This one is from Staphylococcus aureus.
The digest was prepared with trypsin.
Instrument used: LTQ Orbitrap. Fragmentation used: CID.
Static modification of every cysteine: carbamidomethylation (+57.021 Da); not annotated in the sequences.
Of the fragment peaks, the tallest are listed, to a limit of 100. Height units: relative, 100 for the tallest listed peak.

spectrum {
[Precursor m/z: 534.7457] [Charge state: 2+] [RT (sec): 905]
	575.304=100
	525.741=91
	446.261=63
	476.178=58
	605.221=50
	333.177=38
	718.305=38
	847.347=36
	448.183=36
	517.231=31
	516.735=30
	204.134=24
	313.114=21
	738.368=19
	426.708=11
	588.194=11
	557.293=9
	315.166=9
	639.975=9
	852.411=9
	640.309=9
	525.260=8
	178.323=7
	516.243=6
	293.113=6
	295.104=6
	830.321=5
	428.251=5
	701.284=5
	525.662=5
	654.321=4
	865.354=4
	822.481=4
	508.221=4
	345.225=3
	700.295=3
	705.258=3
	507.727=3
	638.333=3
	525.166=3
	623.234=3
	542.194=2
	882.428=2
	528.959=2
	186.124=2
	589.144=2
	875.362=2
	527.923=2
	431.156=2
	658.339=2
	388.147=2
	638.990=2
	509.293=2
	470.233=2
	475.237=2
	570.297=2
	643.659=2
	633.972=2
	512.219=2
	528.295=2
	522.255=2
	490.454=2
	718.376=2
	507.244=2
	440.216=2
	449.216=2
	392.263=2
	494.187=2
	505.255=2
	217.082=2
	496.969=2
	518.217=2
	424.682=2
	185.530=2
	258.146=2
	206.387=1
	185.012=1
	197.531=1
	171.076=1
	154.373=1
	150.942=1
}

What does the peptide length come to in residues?
Length: 9 residues.

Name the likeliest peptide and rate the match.
ESNYELEGK
Confidence: confident, 99%

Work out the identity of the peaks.
m/z 186.124: y2-H2O+
m/z 204.134: y2+
m/z 217.082: b2+
m/z 293.113: internal YE
m/z 313.114: b3-H2O+
m/z 315.166: y3-H2O+
m/z 333.177: y3+
m/z 426.708: y7++
m/z 428.251: y4-H2O+
m/z 446.261: y4+
m/z 476.178: b4-H2O+
m/z 494.187: b4+
m/z 525.741: precursor-H2O++
m/z 557.293: y5-H2O+
m/z 575.304: y5+
m/z 605.221: b5-H2O+
m/z 623.234: b5+
m/z 718.305: b6-H2O+
m/z 738.368: y6+
m/z 847.347: b7-H2O+
m/z 852.411: y7+
m/z 865.354: b7+

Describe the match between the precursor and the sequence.
Error in ppm: -0.3 (calculated m/z 534.7458).

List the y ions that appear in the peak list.
y2, y3, y4, y5, y6 and y7.